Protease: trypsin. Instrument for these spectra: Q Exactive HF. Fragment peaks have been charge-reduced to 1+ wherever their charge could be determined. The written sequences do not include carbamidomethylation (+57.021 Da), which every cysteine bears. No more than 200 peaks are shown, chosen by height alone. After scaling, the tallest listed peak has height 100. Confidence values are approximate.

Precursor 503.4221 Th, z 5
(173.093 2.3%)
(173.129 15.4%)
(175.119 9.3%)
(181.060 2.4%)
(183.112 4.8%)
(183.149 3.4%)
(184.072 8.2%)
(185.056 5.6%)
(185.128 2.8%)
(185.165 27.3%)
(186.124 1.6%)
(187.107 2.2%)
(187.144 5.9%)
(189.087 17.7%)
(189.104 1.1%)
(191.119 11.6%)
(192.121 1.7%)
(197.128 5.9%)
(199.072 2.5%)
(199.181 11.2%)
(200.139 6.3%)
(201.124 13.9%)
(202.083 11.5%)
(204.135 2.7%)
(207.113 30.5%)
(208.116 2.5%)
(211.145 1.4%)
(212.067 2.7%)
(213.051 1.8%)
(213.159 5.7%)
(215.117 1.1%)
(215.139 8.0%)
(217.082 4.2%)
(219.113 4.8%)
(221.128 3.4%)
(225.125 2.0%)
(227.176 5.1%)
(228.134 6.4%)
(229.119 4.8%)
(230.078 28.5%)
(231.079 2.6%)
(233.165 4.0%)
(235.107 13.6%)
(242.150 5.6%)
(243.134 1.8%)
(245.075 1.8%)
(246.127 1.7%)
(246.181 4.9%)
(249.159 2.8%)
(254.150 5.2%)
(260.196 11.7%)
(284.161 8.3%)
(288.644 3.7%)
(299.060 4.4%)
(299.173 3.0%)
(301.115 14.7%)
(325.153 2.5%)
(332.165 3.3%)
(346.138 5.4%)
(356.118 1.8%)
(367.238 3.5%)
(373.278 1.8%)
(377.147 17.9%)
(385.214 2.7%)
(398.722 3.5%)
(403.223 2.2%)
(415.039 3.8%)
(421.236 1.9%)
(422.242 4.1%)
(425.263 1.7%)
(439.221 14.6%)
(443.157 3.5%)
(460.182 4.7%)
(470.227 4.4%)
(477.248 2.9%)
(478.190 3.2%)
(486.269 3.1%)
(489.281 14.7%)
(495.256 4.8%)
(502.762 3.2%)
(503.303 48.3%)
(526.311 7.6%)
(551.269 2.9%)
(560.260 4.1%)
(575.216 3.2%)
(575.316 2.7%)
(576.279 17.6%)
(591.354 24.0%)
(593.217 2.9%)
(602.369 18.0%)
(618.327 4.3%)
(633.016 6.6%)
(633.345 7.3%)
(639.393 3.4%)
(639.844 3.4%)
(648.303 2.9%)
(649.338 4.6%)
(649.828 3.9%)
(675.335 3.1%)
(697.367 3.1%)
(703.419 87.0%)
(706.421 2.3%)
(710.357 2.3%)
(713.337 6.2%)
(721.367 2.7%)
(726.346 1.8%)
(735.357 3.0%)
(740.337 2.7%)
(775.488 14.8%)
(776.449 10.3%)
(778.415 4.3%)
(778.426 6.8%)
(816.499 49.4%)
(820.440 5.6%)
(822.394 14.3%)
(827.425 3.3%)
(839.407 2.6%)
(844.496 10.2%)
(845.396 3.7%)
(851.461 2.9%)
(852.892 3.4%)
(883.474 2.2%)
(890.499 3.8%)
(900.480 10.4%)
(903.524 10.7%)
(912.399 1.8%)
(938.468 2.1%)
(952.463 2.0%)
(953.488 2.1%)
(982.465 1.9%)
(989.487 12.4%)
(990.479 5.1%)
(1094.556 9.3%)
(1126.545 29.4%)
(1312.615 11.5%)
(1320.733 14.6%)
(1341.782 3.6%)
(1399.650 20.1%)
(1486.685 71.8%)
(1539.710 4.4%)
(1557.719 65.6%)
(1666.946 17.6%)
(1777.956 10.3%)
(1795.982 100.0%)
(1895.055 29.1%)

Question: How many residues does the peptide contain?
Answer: Peptide length = 20 residues.

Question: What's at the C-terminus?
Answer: Lysine, i.e. K.

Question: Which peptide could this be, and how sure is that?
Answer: NDFTDESFASSWHYLHHYEK
How sure: near certain

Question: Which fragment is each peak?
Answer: a2 202.083, b2-H2O 212.067, b2-NH3 213.051, b2 230.078, b2 iso1 231.079, y4++ 288.644, b3 377.147, y3 439.221, b4-H2O 460.182, b4 478.190, y7++ 495.256, internal HYLH 551.269, b5-H2O 575.216, y4 576.279, b5 593.217, y9-NH3++ 648.303, y5 713.337, y13++ 852.892, y7 989.487, y8 1126.545, y9 1312.615, y10 1399.650, y11 1486.685, y12-H2O 1539.710, y12 1557.719

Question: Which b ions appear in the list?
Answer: b2, b3, b4 and b5.